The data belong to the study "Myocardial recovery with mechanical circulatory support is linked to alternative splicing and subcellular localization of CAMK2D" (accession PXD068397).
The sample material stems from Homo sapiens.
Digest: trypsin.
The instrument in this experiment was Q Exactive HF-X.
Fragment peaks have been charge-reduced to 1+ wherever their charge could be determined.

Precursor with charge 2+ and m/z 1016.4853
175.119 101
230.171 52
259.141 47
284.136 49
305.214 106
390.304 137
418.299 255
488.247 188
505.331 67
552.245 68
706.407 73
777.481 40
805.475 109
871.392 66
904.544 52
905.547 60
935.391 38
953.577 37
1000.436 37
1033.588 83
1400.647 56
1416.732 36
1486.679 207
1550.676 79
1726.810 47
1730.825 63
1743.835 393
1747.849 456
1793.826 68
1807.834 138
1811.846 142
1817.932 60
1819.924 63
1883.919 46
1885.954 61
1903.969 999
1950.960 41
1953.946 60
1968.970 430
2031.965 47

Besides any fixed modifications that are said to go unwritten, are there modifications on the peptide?
Yes. To report: a TMTpro tag on the N-terminus, oxidation on M9 and oxidation on M14.

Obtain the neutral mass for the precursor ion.
It comes to 2030.956 Da, via (m/z − 1.00728) × 2.

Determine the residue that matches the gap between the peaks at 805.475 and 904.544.
A difference of 99.069 is observed; it matches valine (V), residue mass 99.068.

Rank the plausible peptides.
[TMTpro]-ISGGSVVEM[Oxidation]QGDEM[Oxidation]TR
Estimated confidence: near certain

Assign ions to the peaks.
175.119 -> y1 +R, 552.245 -> y4 +EM[Oxidation]T, 418.299 -> b1 +[TMTpro]-I, 505.331 -> b2 +S, 706.407 -> b5 +GGS, 805.475 -> b6 +V, 904.544 -> b7 +V, 1033.588 -> b8 +E, 259.141 -> y2-NH3, 488.247 -> y4-CH4SO, 935.391 -> y8-CH4SO, 1550.676 -> y15-CH4SO, 1416.732 -> b12-CH4SO, 390.304 -> a1, 777.481 -> a6, 2031.965 -> precursor, 305.214 -> tag ion

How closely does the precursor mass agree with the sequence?
The m/z calculates to 1016.4859, so the error is -0.6 ppm.